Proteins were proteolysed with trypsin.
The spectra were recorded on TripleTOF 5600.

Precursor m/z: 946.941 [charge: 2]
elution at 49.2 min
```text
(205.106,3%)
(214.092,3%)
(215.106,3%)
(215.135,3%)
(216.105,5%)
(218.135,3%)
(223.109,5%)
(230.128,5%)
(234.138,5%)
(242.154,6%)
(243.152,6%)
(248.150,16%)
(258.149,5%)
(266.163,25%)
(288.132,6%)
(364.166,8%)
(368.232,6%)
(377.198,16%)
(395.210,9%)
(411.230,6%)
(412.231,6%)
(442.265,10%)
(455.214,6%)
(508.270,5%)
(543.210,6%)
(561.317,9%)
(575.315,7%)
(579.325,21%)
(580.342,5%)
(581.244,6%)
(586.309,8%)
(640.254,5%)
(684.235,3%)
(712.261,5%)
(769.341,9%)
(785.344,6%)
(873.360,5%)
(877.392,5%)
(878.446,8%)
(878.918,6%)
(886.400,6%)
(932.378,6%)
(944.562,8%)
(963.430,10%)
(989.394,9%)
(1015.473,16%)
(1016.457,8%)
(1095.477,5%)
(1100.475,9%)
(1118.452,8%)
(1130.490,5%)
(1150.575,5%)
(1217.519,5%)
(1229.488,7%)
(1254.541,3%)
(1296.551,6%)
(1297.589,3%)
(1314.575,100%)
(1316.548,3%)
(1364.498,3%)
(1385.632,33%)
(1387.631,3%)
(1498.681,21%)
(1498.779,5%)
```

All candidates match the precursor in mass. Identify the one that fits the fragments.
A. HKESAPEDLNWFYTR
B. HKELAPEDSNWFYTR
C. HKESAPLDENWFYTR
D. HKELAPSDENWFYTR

Final answer: D, HKELAPSDENWFYTR. b and y ions matched in the spectrum: 4 for A, 8 for B, 7 for C and 11 for D.

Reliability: 0.90
Fragment matches: b2-H2O at 248.150; b2 at 266.163; b3-H2O at 377.198; b3 at 395.210; internal KELA at 442.265; internal PSDEN at 543.210; b5-H2O at 561.317; b5 at 579.325; y4 at 586.309; b8 at 878.446; y7 at 1015.473; y8 at 1130.490; y9 at 1217.519; y10-H2O at 1296.551; y10 at 1314.575; y11 at 1385.632; y12 at 1498.681